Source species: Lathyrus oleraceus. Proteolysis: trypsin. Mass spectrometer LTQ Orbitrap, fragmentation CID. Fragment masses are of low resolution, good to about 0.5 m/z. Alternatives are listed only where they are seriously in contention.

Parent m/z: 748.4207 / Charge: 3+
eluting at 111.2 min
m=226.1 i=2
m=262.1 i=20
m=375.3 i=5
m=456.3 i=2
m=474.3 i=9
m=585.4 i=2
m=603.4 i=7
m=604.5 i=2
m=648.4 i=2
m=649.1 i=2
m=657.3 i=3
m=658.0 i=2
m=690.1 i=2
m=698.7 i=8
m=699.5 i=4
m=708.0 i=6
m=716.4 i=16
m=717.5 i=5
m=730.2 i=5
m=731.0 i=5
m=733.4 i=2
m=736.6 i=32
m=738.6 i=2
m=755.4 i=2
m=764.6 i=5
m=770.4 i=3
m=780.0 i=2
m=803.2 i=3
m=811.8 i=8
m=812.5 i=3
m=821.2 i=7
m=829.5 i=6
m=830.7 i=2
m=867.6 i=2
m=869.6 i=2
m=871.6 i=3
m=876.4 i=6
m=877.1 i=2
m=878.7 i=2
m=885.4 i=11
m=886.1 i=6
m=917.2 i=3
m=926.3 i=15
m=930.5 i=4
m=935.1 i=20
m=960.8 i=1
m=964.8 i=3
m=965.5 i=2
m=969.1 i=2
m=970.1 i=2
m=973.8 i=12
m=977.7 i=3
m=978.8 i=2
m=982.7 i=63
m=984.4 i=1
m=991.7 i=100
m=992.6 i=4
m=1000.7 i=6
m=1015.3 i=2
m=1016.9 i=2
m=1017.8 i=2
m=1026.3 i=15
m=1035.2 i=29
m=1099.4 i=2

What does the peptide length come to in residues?
20 residues in total.

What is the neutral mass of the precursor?
Taking the proton mass 1.00728 off the m/z and then multiplying by 3 gives 2242.240 Da.

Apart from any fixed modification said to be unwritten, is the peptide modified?
No reportable modification.

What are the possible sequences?
TITPKNDTLTDLTIIEVLSR [99%]

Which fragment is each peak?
{"262.1": "y2", "375.3": "y3", "474.3": "y4", "603.4": "y5", "604.5": "y5 13C", "657.3": "b12^2", "708.0": "b13^2", "716.4": "y6", "717.5": "y6 13C", "764.6": "b14^2", "770.4": "b7", "821.2": "b15^2", "829.5": "y7", "830.7": "y7 13C", "871.6": "b8", "885.4": "b16^2", "926.3": "b17-H2O^2", "935.1": "b17^2", "982.7": "b18-H2O^2", "991.7": "b18^2", "1015.3": "y18^2", "1026.3": "b19-H2O^2", "1035.2": "b19^2"}

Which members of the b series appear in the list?
b7, b8, b12, b13, b14, b15, b16, b17, b18 and b19.

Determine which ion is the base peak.
Peak m/z 991.7 -> b18^2: the first 18 residues (TITPKNDTLTDLTIIEVL), charge 2+.

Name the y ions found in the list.
y2, y3, y4, y5, y6, y7 and y18.